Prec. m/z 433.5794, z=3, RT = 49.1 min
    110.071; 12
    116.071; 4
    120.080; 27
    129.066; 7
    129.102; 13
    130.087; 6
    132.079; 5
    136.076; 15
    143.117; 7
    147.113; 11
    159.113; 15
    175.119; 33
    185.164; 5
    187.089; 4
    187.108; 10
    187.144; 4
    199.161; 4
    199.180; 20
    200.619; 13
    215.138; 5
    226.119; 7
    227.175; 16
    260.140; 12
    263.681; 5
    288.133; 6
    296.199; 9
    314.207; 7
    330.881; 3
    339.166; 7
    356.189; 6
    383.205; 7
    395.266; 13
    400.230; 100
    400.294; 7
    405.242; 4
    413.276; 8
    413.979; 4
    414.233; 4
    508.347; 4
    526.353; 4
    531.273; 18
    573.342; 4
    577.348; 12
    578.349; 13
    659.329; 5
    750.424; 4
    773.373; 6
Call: LLSVLNQMPQR (confident)
PTMs: none
Formula: C56H99N17O16S
Calculated mass: 1297.7176 Da
Precursor mass error: -1.0 ppm
Observed mass: 1297.716 Da
Residues the ladder does not order: P9-Q10
Fragment assignments: 175.119 = y1, 400.230 = y3, 200.619 = y3++, 531.273 = y4, 659.329 = y5, 773.373 = y6, 227.175 = b2, 314.207 = b3, 413.276 = b4, 383.205 = y3-NH3, 296.199 = b3-H2O, 395.266 = b4-H2O, 508.347 = b5-H2O, 199.180 = a2, 159.113 = int(SV-CO), 187.108 = int(SV), 226.119 = int(PQ), 356.189 = int(LNQ), 414.233 = int(SVLN)

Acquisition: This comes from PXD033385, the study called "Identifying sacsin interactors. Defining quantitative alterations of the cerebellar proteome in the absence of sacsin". Species listed for the study: Homo sapiens and Mus musculus. Sample details: strain: C57BL/6; material: cerebellum; genotype: Sacs knockout; extract: whole tissue lysate (8 M urea); method: Orbitrap Exploris 480. Proteolysis: trypsin. Fragmentation = HCD.